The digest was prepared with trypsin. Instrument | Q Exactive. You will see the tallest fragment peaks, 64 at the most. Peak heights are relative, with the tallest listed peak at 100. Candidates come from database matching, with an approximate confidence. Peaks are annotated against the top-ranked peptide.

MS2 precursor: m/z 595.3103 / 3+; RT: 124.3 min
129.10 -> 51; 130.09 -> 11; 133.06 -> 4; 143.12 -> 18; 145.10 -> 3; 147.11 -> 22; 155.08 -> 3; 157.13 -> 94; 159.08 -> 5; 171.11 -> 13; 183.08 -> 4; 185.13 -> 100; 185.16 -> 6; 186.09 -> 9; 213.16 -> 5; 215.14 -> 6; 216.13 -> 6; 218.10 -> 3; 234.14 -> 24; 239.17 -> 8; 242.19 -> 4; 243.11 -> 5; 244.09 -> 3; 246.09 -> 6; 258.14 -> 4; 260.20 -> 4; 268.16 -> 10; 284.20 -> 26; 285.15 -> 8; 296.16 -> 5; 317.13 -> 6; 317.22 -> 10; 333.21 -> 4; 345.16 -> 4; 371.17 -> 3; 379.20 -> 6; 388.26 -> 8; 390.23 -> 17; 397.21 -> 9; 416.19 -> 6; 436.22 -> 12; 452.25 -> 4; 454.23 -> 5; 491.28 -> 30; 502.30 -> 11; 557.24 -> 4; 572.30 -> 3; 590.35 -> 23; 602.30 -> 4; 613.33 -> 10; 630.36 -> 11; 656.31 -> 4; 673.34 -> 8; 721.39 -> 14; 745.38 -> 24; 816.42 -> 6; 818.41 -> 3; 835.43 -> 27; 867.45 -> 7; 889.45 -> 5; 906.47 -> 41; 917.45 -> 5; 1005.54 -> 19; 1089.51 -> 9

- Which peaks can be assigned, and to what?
  m/z 147.11: y1+ +K
m/z 260.20: y2+ +I
m/z 317.22: y3+ +G
m/z 388.26: y4+ +A
m/z 502.30: y5+ +N
m/z 630.36: y6+ +Q
m/z 745.38: y7+ +D
m/z 816.42: y8+ +A
m/z 1089.51: y11+ +GDT
m/z 183.08: b2+ +[Gln->pyro-Glu]-QA
m/z 296.16: b3+ +I
m/z 397.21: b4+ +T
m/z 454.23: b5+ +G
m/z 867.45: b9+
m/z 129.10: y1-H2O+
m/z 130.09: y1-NH3+
m/z 242.19: y2-H2O+
m/z 613.33: y6-NH3+
m/z 379.20: b4-H2O+
m/z 436.22: b5-H2O+
m/z 155.08: a2+
m/z 268.16: a3+
m/z 243.11: internal-NAG

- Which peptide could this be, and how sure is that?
  [Gln->pyro-Glu]-QAITGLKGDTADQNAGIK (secure)
Probably co-isolated: ALVANMVTGVSK, 2+, precursor 595.33. Ions: b2+ 185.13, y2+ 234.14, b3+ 284.20, y3+ 333.21, y4+ 390.23, y5+ 491.28, y6+ 590.35, y7+ 721.39, y8+ 835.43, y9+ 906.47, y10+ 1005.54